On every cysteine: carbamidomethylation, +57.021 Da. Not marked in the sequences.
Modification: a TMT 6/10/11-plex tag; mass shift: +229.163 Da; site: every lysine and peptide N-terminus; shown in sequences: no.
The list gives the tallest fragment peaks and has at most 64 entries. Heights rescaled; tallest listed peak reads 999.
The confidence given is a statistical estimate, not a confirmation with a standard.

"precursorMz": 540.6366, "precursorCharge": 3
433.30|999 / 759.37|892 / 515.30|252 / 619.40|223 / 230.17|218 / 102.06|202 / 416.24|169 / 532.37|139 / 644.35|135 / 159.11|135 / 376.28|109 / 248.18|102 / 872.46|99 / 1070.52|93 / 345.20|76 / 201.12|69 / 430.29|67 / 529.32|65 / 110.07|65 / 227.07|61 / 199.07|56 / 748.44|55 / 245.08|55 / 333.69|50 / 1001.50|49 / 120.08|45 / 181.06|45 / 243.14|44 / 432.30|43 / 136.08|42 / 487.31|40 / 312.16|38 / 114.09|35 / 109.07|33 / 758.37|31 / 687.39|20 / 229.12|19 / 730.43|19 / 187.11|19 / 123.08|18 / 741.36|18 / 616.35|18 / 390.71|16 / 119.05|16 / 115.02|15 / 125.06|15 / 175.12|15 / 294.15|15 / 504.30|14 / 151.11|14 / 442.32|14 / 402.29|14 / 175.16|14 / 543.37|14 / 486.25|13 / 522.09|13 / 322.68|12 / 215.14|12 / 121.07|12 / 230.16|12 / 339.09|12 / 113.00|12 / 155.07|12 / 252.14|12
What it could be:
  DAVEDLESVGK (99%)
Theoretical neutral mass: 1618.8820 Da
Mass error: +3.7 ppm
Bond coverage: 10 of 10
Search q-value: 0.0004
Neutral mass: 1618.888 Da
Fragment annotation:
y2+ 433.30
b5+ 759.37
b3+ 515.30
y4+ 619.40
tag ion 230.17
immonium E 102.06
b2+ 416.24
y3+ 532.37
b4+ 644.35
int(SV-CO) 159.11
y1+ 376.28
b6+ 872.46
b8-H2O+ 1070.52
b1+ 345.20
int(VE-CO) 201.12
int(ED-H2O) 227.07
y5+ 748.44
int(ED) 245.08
b7+ 1001.50
int(LE) 243.14
a3+ 487.31
int(VE) 229.12
y5-H2O+ 730.43
int(SV) 187.11
b5-H2O+ 741.36
a4+ 616.35
int(LE-CO) 215.14

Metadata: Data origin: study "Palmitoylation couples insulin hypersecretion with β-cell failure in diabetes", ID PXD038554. In terms of species, the sample is from Mus musculus. Digest: trypsin. Acquired on Q Exactive HF.